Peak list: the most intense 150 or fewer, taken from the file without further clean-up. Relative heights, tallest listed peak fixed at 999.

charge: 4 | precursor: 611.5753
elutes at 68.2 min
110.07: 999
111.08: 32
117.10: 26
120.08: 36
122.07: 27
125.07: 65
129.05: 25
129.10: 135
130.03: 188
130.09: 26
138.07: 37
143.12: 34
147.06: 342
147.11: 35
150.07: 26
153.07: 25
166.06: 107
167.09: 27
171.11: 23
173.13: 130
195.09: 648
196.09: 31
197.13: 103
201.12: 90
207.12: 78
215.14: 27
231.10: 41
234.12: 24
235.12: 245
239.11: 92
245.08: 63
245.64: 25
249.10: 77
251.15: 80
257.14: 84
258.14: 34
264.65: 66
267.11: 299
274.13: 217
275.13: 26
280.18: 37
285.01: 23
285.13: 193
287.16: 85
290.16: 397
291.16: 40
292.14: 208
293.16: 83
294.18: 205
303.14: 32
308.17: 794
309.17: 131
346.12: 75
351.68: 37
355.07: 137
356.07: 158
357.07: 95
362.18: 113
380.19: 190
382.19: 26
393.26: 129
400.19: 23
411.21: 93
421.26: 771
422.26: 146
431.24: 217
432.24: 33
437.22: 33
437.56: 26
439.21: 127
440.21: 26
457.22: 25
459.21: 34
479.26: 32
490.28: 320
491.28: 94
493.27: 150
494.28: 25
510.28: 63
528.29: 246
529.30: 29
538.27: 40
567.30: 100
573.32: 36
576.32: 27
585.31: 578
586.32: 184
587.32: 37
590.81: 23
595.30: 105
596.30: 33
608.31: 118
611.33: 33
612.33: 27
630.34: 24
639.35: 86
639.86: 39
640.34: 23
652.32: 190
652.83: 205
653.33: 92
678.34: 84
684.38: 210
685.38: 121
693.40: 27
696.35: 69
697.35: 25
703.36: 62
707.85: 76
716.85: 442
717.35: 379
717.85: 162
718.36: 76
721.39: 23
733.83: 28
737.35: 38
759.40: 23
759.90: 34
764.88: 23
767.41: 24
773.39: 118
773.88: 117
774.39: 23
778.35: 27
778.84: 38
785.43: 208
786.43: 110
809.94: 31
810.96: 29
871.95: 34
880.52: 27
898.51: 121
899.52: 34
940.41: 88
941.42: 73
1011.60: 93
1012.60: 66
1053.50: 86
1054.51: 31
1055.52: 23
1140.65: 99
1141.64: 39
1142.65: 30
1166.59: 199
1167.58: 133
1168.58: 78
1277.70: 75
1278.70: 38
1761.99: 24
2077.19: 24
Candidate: HGIIC[Propionamide]TEDLIHEILTVGPHFK (90%)
Chemical formula: C111H175N29O31S; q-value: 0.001; Protein's organism: Arabidopsis thaliana; Residues whose order the peaks leave open: H1-G2
Assigned peaks: Imm-H at 110.07 | Imm-H iso1 at 111.08 | Imm-F at 120.08 | y1-H2O at 129.10 | y1-NH3 at 130.09 | int(GI-CO) at 143.12 | y1 at 147.11 | a2 at 167.09 | int(GI) at 171.11 | int(TV-CO) at 173.13 | b2 at 195.09 | b2 iso1 at 196.09 | int(TV) at 201.12 | int(PH-CO) at 207.12 | int(LT) at 215.14 | int(TE) at 231.10 | int(PH) at 235.12 | int(HE-CO) at 239.11 | int(ED) at 245.08 | int(HE-H2O) at 249.10 | int(IH) at 251.15 | int(HF-CO) at 257.14 | int(TVG) at 258.14 | y4^2+ at 264.65 | int(HE) at 267.11 | a3 at 280.18 | int(HF) at 285.13 | b3-H2O at 290.16 | b3-H2O iso1 at 291.16 | int(GPH) at 292.14 | y5^2+ at 293.16 | y2 at 294.18 | b3 at 308.17 | b3 iso1 at 309.17 | int(TED) at 346.12 | int(IHE-H2O) at 362.18 | int(IHE) at 380.19 | a4 at 393.26 | b4 at 421.26 | b4 iso1 at 422.26 | y3 at 431.24 | y3 iso1 at 432.24 | int(GPHF) at 439.21 | int(GPHF) iso1 at 440.21 | int(TEDL) at 459.21 | int(DLIH) at 479.26 | int(LIHE) at 493.27 | int(LIHE) iso1 at 494.28 | y4-H2O at 510.28 | y4 at 528.29 | y4 iso1 at 529.30 | a5 at 567.30 | y5 at 585.31 | y5 iso1 at 586.32 | y5 iso2 at 587.32 | b5 at 595.30 | b5 iso1 at 596.30 | y11^2+ at 639.35 | b11^2+ at 652.32 | b11^2+ iso1 at 652.83 | b11^2+ iso2 at 653.33 | b6-H2O at 678.34 | y6 at 684.38 | y6 iso1 at 685.38 | b6 at 696.35 | b6 iso1 at 697.35 | b12-H2O^2+ at 707.85 | b12^2+ at 716.85 | b12^2+ iso1 at 717.35 | b12^2+ iso2 at 717.85 | b12^2+ iso3 at 718.36 | y7-H2O at 767.41 | b13^2+ at 773.39 | y7 at 785.43 | y7 iso1 at 786.43 | y14^2+ at 809.94 | y8 at 898.51 | y8 iso1 at 899.52 | b8 at 940.41 | b8 iso1 at 941.42 | y9 at 1011.60 | y9 iso1 at 1012.60 | b9 at 1053.50 | b9 iso1 at 1054.51 | y10 at 1140.65 | b10 at 1166.59 | b10 iso1 at 1167.58 | b10 iso2 at 1168.58 | y11 at 1277.70 | y11 iso1 at 1278.70

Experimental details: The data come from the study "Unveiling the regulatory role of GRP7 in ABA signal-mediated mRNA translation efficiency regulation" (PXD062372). The sample originates from Arabidopsis thaliana. Recorded for this sample: material: seedlings, 3 days old; strain: Col-0; genotype: pACTIN2::FLAG-eL18y transgenic; extract: anti-FLAG immunoprecipitate; method: in-gel digest, nanoLC-MS/MS Q Exactive. Proteins were cut into peptides with trypsin. Fragmentation technique: HCD.